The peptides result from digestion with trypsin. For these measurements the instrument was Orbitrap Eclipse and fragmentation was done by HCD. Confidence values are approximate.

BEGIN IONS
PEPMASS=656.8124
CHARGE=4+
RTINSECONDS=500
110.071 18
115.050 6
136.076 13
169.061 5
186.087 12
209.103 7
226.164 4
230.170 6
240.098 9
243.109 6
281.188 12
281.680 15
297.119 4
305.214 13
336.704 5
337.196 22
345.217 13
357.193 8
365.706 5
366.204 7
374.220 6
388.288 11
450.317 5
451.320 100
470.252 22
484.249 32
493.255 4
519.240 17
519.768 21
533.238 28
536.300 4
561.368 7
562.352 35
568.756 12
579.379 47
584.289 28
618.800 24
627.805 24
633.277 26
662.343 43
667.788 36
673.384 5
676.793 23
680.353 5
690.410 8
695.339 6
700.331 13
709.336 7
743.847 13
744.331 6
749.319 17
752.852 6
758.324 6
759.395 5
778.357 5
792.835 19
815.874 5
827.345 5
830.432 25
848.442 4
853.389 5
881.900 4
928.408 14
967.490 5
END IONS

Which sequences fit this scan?
(tmtpro)-GSSGS(ph)PAHAESYSSGGGGQQK(tmtpro)
Estimated confidence: secure

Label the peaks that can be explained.
imm H (110.07), internal GG (115.05), imm Y (136.08), internal GQ (186.09), internal AH (209.10), y1++ (226.16), internal GGQ (243.11), y2-NH3++ (281.68), cleaved tag (305.21), y4-NH3++ (374.22), y1 (451.32), b8-H3PO4++ (484.25), b9-H3PO4++ (519.77), b8++ (533.24), b3 (536.30), y2-H2O (561.37), y2-NH3 (562.35), b9++ (568.76), y2 (579.38), b10-H3PO4++ (584.29), b11-H3PO4++ (627.81), b10++ (633.28), b5-H3PO4 (662.34), b11-H2O++ (667.79), b11++ (676.79), y3-NH3 (690.41), b12-H3PO4++ (709.34), b12-H2O++ (749.32), b13-H3PO4++ (752.85), b12++ (758.32), b6-H3PO4 (759.40), b13-H2O++ (792.84), b7-H3PO4 (830.43), b16-H3PO4++ (853.39), b17-H3PO4++ (881.90), b7 (928.41), b8-H3PO4 (967.49)